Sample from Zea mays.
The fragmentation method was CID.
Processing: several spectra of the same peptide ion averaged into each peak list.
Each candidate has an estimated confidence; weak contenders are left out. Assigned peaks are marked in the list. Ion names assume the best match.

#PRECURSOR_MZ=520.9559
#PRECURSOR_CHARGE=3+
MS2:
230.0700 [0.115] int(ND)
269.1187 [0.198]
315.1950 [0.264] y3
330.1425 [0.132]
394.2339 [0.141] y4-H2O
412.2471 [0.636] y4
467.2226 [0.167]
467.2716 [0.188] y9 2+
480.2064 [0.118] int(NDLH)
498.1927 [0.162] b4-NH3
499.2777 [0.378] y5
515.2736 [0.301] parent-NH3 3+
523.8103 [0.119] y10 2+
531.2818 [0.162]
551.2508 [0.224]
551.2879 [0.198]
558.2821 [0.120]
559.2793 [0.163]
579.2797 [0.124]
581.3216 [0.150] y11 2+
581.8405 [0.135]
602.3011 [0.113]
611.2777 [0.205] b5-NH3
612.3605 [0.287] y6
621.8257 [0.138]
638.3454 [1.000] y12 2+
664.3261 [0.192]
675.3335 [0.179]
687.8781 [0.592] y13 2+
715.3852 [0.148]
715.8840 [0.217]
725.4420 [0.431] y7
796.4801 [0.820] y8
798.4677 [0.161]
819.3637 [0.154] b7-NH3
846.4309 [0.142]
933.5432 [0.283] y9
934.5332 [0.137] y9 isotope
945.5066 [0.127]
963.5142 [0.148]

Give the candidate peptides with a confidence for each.
WVNDLHALISPPAK
P(correct): 0.99

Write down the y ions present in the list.
y3, y4, y5, y6, y7, y8, y9, y10, y11, y12 and y13.

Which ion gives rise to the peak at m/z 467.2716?
mz=467.2716; ion=y9 2+; description=the last 9 residues (HALISPPAK), charge 2+

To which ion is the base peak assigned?
m/z 638.3454 represents y12 2+, namely the last 12 residues (NDLHALISPPAK), charge 2+.